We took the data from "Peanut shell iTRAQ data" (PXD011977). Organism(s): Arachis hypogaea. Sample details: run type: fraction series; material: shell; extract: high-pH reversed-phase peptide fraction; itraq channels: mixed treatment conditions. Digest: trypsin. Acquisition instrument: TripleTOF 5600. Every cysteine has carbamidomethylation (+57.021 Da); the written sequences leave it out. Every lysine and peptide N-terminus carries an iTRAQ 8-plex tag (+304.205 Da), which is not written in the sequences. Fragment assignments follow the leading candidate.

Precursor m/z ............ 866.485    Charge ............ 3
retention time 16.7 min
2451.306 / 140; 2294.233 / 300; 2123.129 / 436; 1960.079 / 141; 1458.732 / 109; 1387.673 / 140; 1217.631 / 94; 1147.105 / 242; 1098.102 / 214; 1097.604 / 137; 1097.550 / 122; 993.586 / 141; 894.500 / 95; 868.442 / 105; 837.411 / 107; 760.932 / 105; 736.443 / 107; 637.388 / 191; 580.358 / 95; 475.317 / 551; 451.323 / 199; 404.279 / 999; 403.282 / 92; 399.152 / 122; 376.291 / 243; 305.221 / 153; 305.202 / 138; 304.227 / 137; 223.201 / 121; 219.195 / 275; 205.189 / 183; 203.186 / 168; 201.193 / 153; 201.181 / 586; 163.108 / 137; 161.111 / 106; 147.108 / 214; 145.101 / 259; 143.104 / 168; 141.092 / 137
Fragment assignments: 376.291 = a1, 404.279 = b1, 451.323 = y1, 475.317 = b2, 580.358 = y2, 637.388 = y3, 736.443 = y4, 760.932 = y11++, 993.586 = y7, 2123.129 = y17
Leading candidate: VAPTSTSELREESVAVGEK, probability 0.90
Observed mass: 2596.433 Da